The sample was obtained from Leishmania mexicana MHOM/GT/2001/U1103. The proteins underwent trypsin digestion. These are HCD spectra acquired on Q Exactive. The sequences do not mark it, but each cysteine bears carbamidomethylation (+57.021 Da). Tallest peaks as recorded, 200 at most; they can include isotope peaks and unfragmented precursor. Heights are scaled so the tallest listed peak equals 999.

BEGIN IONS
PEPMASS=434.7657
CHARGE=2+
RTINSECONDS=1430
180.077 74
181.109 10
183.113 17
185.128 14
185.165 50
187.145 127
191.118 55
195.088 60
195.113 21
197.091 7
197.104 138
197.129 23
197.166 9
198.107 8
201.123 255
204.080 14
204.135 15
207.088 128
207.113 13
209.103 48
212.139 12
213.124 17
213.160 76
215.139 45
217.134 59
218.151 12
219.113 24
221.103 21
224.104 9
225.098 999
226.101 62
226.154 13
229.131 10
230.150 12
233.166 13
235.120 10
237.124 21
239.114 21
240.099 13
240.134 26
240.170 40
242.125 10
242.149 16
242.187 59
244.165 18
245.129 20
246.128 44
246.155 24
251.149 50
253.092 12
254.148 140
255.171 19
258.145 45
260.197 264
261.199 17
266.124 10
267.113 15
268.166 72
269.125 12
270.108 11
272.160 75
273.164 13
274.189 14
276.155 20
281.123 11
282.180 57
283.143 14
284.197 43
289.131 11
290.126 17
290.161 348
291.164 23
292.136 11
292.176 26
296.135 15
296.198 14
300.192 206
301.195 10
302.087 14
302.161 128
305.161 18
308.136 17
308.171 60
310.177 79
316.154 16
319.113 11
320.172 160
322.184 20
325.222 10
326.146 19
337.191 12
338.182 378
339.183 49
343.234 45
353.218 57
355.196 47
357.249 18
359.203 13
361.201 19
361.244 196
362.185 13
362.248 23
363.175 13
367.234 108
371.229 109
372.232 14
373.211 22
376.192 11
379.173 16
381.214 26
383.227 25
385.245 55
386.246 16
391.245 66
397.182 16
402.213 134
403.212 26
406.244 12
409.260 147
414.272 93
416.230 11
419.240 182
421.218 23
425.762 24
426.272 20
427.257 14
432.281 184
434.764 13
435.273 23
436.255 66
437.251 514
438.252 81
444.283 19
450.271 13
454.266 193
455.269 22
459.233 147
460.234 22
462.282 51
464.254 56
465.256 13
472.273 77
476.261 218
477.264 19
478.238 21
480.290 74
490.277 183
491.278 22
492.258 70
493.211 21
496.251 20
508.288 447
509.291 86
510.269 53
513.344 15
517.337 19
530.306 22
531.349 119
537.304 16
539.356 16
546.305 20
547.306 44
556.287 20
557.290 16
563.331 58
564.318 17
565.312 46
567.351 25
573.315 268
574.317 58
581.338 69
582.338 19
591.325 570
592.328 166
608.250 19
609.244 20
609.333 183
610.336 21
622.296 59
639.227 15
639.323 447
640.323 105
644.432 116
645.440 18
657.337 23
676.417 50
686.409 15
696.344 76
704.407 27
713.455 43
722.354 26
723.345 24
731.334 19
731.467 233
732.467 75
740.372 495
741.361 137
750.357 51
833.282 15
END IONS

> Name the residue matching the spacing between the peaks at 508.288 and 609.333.
The gap equals 101.045 and corresponds to threonine (T), which has a residue mass of 101.048.

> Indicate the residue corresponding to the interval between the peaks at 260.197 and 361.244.
Gap: 101.047 | Match: threonine (T) | Residue mass: 101.048

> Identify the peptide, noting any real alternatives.
HSLVATIK, probability 99%

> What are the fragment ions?
| m/z | ion |
|---|---|
| 183.113 | internal-SL-H2O |
| 185.165 | internal-LV-CO |
| 187.145 | internal-TI-CO |
| 197.104 | a2 |
| 197.129 | internal-TI-H2O |
| 198.107 | a2+i |
| 201.123 | internal-SL |
| 207.088 | b2-H2O |
| 213.160 | internal-LV |
| 215.139 | internal-TI |
| 225.098 | b2 |
| 226.101 | b2+i |
| 242.187 | y2-H2O |
| 254.148 | internal-VAT-H2O |
| 260.197 | y2 |
| 261.199 | y2+i |
| 272.160 | internal-VAT |
| 273.164 | internal-VAT+i |
| 282.180 | internal-SLV-H2O |
| 284.197 | internal-LVA |
| 300.192 | internal-SLV |
| 301.195 | internal-SLV+i |
| 320.172 | b3-H2O |
| 338.182 | b3 |
| 339.183 | b3+i |
| 343.234 | y3-H2O |
| 361.244 | y3 |
| 362.248 | y3+i |
| 371.229 | internal-SLVA |
| 372.232 | internal-SLVA+i |
| 385.245 | internal-LVAT |
| 386.246 | internal-LVAT+i |
| 414.272 | y4-H2O |
| 419.240 | b4-H2O |
| 425.762 | precursor-H2O²⁺ |
| 432.281 | y4 |
| 434.764 | precursor²⁺ |
| 437.251 | b4 |
| 438.252 | b4+i |
| 480.290 | a5 |
| 490.277 | b5-H2O |
| 491.278 | b5-H2O+i |
| 508.288 | b5 |
| 509.291 | b5+i |
| 513.344 | y5-H2O |
| 531.349 | y5 |
| 581.338 | a6 |
| 582.338 | a6+i |
| 591.325 | b6-H2O |
| 592.328 | b6-H2O+i |
| 609.333 | b6 |
| 610.336 | b6+i |
| 644.432 | y6 |
| 645.440 | y6+i |
| 704.407 | b7-H2O |
| 713.455 | y7-H2O |
| 731.467 | y7 |
| 732.467 | y7+i |

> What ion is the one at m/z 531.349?
m/z 531.349 is y5: the last 5 residues (VATIK), charge 1+.